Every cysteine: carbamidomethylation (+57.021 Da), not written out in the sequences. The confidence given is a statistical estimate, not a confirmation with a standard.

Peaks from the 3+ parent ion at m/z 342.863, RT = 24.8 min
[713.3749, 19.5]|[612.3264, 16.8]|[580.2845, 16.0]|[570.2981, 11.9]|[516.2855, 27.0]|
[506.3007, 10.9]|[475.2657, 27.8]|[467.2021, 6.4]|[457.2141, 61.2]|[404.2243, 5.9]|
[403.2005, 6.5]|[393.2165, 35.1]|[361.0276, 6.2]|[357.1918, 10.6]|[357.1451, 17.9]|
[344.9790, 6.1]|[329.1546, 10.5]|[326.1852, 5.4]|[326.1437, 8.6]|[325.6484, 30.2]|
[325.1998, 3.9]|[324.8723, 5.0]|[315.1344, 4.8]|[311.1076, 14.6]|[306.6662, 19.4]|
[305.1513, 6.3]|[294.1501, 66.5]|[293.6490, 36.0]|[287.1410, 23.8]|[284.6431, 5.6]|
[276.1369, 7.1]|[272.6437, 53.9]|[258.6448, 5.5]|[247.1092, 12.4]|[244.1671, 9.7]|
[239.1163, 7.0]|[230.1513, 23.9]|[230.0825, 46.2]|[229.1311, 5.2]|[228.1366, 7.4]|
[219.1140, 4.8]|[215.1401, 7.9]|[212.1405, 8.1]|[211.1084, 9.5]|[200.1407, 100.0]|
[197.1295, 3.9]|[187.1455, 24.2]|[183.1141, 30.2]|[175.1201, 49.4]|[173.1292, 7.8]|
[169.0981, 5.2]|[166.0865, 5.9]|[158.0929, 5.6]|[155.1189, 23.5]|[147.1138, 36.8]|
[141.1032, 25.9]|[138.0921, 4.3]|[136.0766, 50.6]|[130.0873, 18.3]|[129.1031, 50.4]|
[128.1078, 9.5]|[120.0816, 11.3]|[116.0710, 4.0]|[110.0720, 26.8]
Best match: VTLTHAQTR (99%)
Chemical formula: C43H75N15O14; Intensity explained: 18%; Bonds covered: 5 of 8; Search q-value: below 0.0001; Observed mass: 1025.567 Da; Order taken from the database: V1-L3, Q7-T8
Identified fragments:
imm(H)	110.0720
y_1-NH3	158.0929
a_2	173.1292
y_1	175.1201
b_2-H2O	183.1141
y_4-H2O^2	229.1311
y_5^2	306.6662
y_6^2	357.1918
y_3	404.2243
y_4	475.2657
y_5	612.3264
y_6	713.3749

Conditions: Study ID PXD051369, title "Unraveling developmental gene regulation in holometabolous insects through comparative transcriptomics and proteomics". The specimen is from Bombyx mori. Sample conditions: material: whole animal; time: egg, freshly laid (white); stage: egg. Digested with trypsin. The fragmentation method was HCD, and the measurements were made on Orbitrap Exploris 480.